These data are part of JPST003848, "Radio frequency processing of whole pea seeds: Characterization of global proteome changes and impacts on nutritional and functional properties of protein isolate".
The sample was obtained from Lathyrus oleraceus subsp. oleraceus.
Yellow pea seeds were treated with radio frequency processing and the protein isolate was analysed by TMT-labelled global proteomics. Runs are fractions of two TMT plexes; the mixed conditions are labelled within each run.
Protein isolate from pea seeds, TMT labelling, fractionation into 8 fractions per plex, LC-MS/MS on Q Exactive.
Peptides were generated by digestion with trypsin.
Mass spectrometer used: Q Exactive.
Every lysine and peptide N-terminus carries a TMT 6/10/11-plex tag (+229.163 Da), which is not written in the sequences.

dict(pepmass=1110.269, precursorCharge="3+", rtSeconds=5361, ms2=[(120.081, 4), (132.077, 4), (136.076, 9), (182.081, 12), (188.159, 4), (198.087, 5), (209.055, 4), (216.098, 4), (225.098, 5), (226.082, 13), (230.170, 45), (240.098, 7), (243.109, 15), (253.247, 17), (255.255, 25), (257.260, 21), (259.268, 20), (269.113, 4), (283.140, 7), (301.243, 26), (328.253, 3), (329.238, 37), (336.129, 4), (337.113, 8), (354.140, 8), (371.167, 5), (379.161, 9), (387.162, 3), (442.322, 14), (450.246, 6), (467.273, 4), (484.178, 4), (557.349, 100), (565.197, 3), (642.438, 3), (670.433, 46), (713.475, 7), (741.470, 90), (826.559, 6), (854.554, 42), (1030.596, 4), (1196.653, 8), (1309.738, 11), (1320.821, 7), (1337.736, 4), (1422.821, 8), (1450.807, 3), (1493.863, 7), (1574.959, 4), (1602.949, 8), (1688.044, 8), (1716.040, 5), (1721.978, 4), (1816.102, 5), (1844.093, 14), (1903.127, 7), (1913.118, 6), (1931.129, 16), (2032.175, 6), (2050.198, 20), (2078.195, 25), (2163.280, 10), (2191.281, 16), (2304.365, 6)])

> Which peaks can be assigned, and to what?
182.08 [y1 +Y], 269.11 [y2 +S], 329.24 [b1 +V], 442.32 [b2 +L], 557.35 [b3 +D], 670.43 [b4 +L], 741.47 [b5 +A], 854.55 [b6 +I], 1320.82 [b10], 1602.95 [b13 +PGQ], 1716.04 [b14 +L], 1844.09 [b15 +Q], 1931.13 [b16 +S], 2078.20 [b17 +F], 2191.28 [b18 +L], 2304.37 [b19 +L], 379.16 [y3-H2O], 1913.12 [b16-H2O], 1030.60 [b17-H2O^2+], 301.24 [a1], 642.44 [a4], 713.48 [a5], 826.56 [a6], 1574.96 [a13], 1688.04 [a14], 1816.10 [a15], 1903.13 [a16], 2050.20 [a17], 2163.28 [a18], 198.09 [QS-H2O internal], 216.10 [QS internal], 243.11 [NQ internal], 283.14 [PGQ internal], 371.17 [QNQ internal], 387.16 [SGNQ internal], 467.27 [PVNR internal], 120.08 [immonium F], 136.08 [immonium Y], 230.17 [tag ion]

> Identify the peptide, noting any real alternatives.
VLDLAIPVNRPGQLQSFLLSGNQNQQSY (almost certain, 99%)